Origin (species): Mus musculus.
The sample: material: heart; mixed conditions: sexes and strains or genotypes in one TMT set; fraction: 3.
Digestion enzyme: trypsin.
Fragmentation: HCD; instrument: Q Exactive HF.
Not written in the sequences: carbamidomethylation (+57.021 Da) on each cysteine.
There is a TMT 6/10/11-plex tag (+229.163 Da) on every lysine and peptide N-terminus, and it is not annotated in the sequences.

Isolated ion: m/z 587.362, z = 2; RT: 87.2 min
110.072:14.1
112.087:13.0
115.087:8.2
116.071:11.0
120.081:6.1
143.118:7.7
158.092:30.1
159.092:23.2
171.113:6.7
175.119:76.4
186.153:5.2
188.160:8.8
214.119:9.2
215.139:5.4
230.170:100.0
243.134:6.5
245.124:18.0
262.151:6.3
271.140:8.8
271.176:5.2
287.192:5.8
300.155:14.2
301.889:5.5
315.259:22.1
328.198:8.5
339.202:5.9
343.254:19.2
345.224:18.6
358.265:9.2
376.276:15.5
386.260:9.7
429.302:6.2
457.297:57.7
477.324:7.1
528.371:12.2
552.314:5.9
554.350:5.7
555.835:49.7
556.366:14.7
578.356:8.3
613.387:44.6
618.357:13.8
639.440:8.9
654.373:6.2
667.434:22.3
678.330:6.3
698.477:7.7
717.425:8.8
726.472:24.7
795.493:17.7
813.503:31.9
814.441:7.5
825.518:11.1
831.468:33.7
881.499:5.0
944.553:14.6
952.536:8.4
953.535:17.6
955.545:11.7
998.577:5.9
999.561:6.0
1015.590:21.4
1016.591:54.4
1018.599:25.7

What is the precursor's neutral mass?
From (m/z − 1.00728) × 2 we get 1172.709 Da.

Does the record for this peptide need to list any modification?
No.

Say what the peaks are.
y(1) at 175.119 | y(2) at 262.151 | y(6) at 618.357 | y(7) at 717.425 | y(8) at 831.468 | b(1) at 343.254 | b(2) at 457.297 | b(3) at 556.366 | b(4) at 613.387 | b(5) at 726.472 | b(6) at 813.503 | y(1)-NH3 at 158.092 | y(2)-NH3 at 245.124 | y(8)-NH3 at 814.441 | b(6)-H2O at 795.493 | a(1) at 315.259 | a(2) at 429.302 | a(3) at 528.371 | a(5) at 698.477 | precursor-H2O^2 at 578.356 | int GL-CO at 143.118 | int GL at 171.113 | int NV at 214.119 | int NVG at 271.140 | imm R-NH3 at 112.087 | whole tag at 230.170

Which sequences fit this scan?
INVGLSVSR - very high, 99%